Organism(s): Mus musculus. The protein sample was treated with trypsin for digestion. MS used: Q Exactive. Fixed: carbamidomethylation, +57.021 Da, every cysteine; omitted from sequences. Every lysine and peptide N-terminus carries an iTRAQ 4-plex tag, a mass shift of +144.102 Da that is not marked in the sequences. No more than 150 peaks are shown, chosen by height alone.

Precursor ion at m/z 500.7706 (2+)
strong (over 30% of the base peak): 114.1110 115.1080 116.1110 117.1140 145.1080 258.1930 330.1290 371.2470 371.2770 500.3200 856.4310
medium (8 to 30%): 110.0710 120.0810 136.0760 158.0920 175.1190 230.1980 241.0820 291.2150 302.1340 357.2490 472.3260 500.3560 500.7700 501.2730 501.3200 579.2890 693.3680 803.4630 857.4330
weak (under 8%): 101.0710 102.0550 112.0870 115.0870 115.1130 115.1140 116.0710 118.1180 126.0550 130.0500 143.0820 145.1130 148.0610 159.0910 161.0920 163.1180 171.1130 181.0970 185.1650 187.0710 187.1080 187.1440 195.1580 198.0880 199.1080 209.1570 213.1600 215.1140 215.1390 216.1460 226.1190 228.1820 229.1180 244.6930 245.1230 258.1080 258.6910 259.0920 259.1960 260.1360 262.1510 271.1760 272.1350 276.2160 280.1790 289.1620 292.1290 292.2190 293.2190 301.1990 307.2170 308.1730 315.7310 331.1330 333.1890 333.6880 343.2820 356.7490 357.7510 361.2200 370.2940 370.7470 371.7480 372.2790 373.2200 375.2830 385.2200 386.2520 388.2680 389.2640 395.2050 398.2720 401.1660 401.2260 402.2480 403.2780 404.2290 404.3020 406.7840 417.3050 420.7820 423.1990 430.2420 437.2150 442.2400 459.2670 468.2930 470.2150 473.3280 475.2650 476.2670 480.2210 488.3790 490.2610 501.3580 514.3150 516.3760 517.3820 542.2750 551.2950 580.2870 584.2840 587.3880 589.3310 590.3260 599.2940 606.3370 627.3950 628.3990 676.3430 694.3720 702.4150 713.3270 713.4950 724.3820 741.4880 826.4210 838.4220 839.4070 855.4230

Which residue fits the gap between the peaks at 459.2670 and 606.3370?
The match is phenylalanine (F): gap 147.0700, residue mass 147.0684.

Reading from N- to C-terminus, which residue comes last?
Arginine [R].

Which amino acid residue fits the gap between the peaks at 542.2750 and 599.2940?
The spacing comes out at 57.0190. That corresponds to glycine (G), residue mass 57.0215.

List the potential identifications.
1) YSFGLGGR 0.99

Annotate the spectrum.
- immonium R-NH3, 112.0870
- tag reporter, 114.1110
- tag reporter, 115.1080
- tag reporter, 115.1130
- tag reporter, 115.1140
- tag reporter, 116.1110
- tag reporter, 117.1140
- tag reporter M+1, 118.1180
- immonium F, 120.0810
- immonium Y, 136.0760
- intact tag, 145.1080
- y1-NH3, 158.0920
- y1, 175.1190
- y2-NH3, 215.1140
- y3-NH3, 272.1350
- a1, 280.1790
- y3, 289.1620
- b1, 308.1730
- y4-NH3, 385.2200
- b2, 395.2050
- y4, 402.2480
- y5-NH3, 442.2400
- y5, 459.2670
- p++, 500.7700
- p++ M+1, 501.2730
- b3, 542.2750
- b4, 599.2940
- y6, 606.3370
- y7-NH3, 676.3430
- y7, 693.3680
- y7 M+1, 694.3720
- b7, 826.4210